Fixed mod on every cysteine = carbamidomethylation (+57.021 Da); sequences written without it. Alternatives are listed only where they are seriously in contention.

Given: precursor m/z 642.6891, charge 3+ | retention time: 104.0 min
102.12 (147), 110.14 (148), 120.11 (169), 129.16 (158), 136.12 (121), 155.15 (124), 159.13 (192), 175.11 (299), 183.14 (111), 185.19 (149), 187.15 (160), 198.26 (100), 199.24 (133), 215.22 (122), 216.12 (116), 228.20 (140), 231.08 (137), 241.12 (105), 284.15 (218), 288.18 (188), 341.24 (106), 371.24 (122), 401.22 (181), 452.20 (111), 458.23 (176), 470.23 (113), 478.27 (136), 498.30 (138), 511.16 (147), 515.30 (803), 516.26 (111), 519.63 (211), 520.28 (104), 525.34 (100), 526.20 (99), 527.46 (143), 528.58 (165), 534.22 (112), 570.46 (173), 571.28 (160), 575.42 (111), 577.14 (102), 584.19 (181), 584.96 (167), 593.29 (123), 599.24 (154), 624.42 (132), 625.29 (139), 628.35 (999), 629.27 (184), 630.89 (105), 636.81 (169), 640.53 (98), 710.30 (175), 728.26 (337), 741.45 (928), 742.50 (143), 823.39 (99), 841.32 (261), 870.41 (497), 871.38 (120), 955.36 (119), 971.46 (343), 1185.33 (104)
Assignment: (+26)-EKSVEELNTELLNLLR (prob. 60%) or another sequence or form (prob. 40%)
Precursor neutral mass: 1925.045 Da
Labelled peaks:
y5	628.35
y6	741.45
y4	515.30
y7	870.41
y8	971.46
b6	728.26
y1	175.11
b7	841.32
b2	284.15
y2	288.18
y5+i	629.27
b10-H2O^2	584.19
y3	401.22
b6-H2O	710.30
p-H2O^3	636.81
b5	599.24
y6+i	742.50
y4-NH3	498.30
b8^2	478.27
b10^2	593.29
y6^2 or b3	371.24
y7+i	871.38
b8	955.36
b4	470.23
b4-H2O	452.20
y4+i	516.26
b7-H2O	823.39

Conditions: This one is from Salmonella phage SPN3US. Experimental condition: material: cells; medium: M9CA medium with glucose. Peptides were produced with trypsin as the protease. Source instrument: Orbitrap Fusion Lumos. Fragment tolerance: 0.5 m/z.